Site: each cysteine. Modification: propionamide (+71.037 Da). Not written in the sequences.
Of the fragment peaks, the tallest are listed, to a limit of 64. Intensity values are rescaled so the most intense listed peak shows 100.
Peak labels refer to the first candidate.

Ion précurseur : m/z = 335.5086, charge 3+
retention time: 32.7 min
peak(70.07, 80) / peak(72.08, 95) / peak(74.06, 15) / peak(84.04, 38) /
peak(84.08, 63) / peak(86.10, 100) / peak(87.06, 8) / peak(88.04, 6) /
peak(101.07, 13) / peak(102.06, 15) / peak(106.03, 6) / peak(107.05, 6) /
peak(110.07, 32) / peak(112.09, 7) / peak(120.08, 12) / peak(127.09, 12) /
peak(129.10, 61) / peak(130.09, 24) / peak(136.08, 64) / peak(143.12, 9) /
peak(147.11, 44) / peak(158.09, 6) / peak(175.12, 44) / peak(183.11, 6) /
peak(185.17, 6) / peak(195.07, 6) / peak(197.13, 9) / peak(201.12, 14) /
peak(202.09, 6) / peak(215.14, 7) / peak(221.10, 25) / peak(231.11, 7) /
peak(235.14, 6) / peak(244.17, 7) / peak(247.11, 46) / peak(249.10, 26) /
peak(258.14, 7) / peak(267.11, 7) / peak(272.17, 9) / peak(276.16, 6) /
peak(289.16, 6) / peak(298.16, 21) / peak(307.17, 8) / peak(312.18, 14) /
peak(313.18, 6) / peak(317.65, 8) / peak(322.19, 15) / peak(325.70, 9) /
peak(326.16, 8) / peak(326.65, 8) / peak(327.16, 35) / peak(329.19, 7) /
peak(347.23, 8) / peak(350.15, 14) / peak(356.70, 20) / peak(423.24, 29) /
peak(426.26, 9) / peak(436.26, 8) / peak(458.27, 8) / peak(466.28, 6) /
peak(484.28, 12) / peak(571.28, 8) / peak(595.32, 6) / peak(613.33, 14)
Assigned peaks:
- y1, 147.11
- y1(2+), 74.06
- y3, 347.23
- y4, 484.28
- y5, 613.33
- y5(2+), 307.17
- y6(2+), 356.70
- y1-H2O, 129.10
- y1-NH3, 130.09
- y4-H2O, 466.28
- y5-H2O, 595.32
- y5-H2O(2+), 298.16
- a1, 102.06
- immonium V, 72.08
- immonium E-H2O, 84.04
- immonium K-NH3, 84.08
- immonium H, 110.07
- immonium Y, 136.08
Interpretation: EYVEHTVK 0.99
Modifications: none; Monoisotopic mass: 1003.4975 Da; Mass error: +6.5 ppm; Explained intensity: 44%; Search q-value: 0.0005; Taxon: Homo sapiens; Measured neutral mass: 1003.504 Da

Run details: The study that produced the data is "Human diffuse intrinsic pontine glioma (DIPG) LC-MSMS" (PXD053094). The analysed material came from Homo sapiens. Experimental condition: material: anti-Flag immunoprecipitate from whole-cell lysate; extract: Flag affinity pull-down, SDS-PAGE gel bands. Proteolysis: trypsin. Instrument used: Q Exactive HF. Fragmentation used: HCD.